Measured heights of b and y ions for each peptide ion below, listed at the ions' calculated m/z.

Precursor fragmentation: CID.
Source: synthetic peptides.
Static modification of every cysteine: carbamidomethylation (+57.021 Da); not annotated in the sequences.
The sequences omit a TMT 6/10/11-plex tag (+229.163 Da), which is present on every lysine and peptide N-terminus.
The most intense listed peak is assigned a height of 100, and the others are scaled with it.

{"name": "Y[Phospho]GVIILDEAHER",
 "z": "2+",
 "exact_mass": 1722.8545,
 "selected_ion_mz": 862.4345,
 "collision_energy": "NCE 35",
 "ions": [[304.162, 5, "y2"], [378.667, 1, "y6(2+)"], [441.220, 8, "y3"], [473.200, 28, "b1"], [491.751, 7, "y8(2+)"], [512.258, 24, "y4"], [530.221, 8, "b2"], [548.293, 4, "y9(2+)"], [597.828, 4, "y10(2+)"], [626.338, 2, "y11(2+)"], [629.290, 23, "b3"], [641.300, 95, "y5"], [710.857, 5, "b10(2+)"], [742.374, 37, "b4"], [756.327, 23, "y6"], [775.379, 18, "b11(2+)"], [855.458, 11, "b5"], [869.411, 15, "y7"], [968.542, 26, "b6"], [982.495, 29, "y8"], [1083.569, 100, "b7"], [1095.579, 21, "y9"], [1194.648, 4, "y10"], [1212.611, 19, "b8"], [1251.669, 19, "y11"], [1283.649, 16, "b9"], [1420.708, 5, "b10"], [1549.750, 14, "b11"]]}

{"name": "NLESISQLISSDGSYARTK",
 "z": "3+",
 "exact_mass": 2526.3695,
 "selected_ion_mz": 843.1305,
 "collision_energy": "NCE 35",
 "ions": [[317.216, 2, "y3(2+)"], [344.213, 12, "b1"], [352.734, 2, "y4(2+)"], [376.276, 11, "y1"], [434.266, 3, "y5(2+)"], [457.297, 10, "b2"], [477.323, 16, "y2"], [506.293, 100, "y7(2+)"], [563.806, 3, "y8(2+)"], [586.340, 26, "b3"], [607.322, 5, "y9(2+)"], [633.424, 3, "y3"], [650.838, 15, "y10(2+)"], [673.372, 24, "b4"], [704.462, 6, "y4"], [707.380, 32, "y11(2+)"], [763.922, 11, "y12(2+)"], [786.456, 26, "b5"], [827.952, 17, "y13(2+)"], [867.525, 4, "y5"], [871.468, 21, "y14(2+)"], [873.488, 10, "b6"], [928.010, 6, "y15(2+)"], [954.557, 3, "y6"], [971.526, 33, "y16(2+)"], [1001.547, 19, "b7"], [1011.578, 24, "y7"], [1026.034, 8, "b17(2+)"], [1036.047, 22, "y17(2+)"], [1076.558, 7, "b18(2+)"], [1092.589, 16, "y18(2+)"], [1114.631, 19, "b8"], [1126.605, 7, "y8"], [1213.637, 10, "y9"], [1227.715, 11, "b9"], [1300.669, 20, "y10"], [1314.747, 2, "b10"], [1413.754, 6, "y11"], [1516.806, 24, "b12"], [1526.838, 3, "y12"], [1741.928, 1, "y14"]]}

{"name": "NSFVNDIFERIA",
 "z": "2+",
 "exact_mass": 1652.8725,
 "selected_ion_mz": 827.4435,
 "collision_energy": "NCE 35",
 "ions": [[344.213, 7, "b1"], [359.240, 10, "y3"], [431.245, 7, "b2"], [432.235, 1, "y7(2+)"], [488.283, 2, "y4"], [578.314, 12, "b3"], [635.351, 11, "y5"], [677.382, 18, "b4"], [726.378, 60, "b10(2+)"], [748.435, 91, "y6"], [782.920, 30, "b11(2+)"], [791.425, 29, "b5"], [863.462, 5, "y7"], [906.452, 100, "b6"], [977.505, 13, "y8"], [1019.536, 23, "b7"], [1076.573, 12, "y9"], [1166.604, 9, "b8"], [1223.642, 11, "y10"], [1295.647, 14, "b9"], [1310.674, 14, "y11"]]}

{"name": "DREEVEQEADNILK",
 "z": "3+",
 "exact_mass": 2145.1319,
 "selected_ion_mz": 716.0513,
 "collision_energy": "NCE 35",
 "ions": [[251.153, 1, "b2(2+)"], [301.726, 1, "y3(2+)"], [315.674, 3, "b3(2+)"], [345.197, 7, "b1"], [358.747, 1, "y4(2+)"], [376.276, 27, "y1"], [380.195, 8, "b4(2+)"], [429.730, 4, "b5(2+)"], [489.360, 75, "y2"], [494.251, 28, "b6(2+)"], [501.298, 1, "b2"], [558.280, 23, "b7(2+)"], [602.444, 16, "y3"], [622.801, 56, "b8(2+)"], [630.341, 2, "b3"], [644.851, 4, "y9(2+)"], [658.320, 23, "b9(2+)"], [694.385, 4, "y10(2+)"], [758.906, 3, "y11(2+)"], [759.383, 6, "b4"], [772.855, 100, "b11(2+)"], [829.397, 72, "b12(2+)"], [831.514, 17, "y5"], [858.452, 4, "b5"], [885.939, 14, "b13(2+)"], [901.478, 13, "y13(2+)"], [902.551, 17, "y6"], [987.494, 14, "b6"], [1031.593, 4, "y7"], [1115.553, 3, "b7"], [1159.652, 3, "y8"], [1244.596, 3, "b8"], [1315.633, 1, "b9"], [1387.763, 1, "y10"], [1430.660, 2, "b10"]]}